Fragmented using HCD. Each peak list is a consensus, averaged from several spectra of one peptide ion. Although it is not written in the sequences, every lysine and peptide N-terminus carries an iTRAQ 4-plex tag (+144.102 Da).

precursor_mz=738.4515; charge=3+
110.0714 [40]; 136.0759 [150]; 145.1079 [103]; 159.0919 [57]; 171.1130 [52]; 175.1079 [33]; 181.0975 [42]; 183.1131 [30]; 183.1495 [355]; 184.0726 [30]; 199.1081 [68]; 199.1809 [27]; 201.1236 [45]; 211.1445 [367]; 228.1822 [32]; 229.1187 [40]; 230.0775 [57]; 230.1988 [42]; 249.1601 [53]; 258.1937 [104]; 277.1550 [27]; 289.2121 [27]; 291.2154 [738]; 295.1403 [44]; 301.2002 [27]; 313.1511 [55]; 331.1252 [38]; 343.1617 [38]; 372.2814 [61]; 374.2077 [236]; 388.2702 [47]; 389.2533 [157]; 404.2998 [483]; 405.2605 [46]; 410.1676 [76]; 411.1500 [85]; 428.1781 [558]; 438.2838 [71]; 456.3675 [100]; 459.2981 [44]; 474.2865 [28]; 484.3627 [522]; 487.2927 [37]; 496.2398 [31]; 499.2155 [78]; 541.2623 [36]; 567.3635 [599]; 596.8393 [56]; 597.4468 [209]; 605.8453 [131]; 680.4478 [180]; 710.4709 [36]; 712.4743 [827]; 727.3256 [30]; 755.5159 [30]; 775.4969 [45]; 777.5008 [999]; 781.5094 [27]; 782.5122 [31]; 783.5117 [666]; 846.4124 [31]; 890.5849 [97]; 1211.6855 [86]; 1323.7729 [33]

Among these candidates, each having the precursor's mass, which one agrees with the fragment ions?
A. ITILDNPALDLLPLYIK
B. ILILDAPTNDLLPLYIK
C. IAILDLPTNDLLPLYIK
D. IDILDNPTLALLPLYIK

Answer B: ILILDAPTNDLLPLYIK.

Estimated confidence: high, 99%
Peak assignments: 777.5008 = y5, 712.4743 = b5, 291.2154 = y1, 783.5117 = b6, 567.3635 = y3, 428.1781 = internal PTND, 484.3627 = b3, 404.2998 = y2, 211.1445 = internal LP, 183.1495 = internal LP-CO, 374.2077 = internal PLY, 597.4468 = b4, 680.4478 = y4, 389.2533 = y5++, 136.0759 = Y immonium, 258.1937 = b1, 145.1079 = whole tag, 456.3675 = a3, 890.5849 = y6, 199.1081 = internal PT, 230.0775 = internal ND, 313.1511 = internal PTN, 249.1601 = internal LY-CO, 171.1130 = internal PT-CO, 201.1236 = internal LD-CO, 295.1403 = internal PTN-H2O, 230.1988 = a1, 181.0975 = internal PT-H2O, 229.1187 = internal LD, 343.1617 = internal NDL, 331.1252 = internal TND, 487.2927 = internal LPLY, 541.2623 = internal PTNDL, 1323.7729 = b11, 755.5159 = a6, 277.1550 = internal LY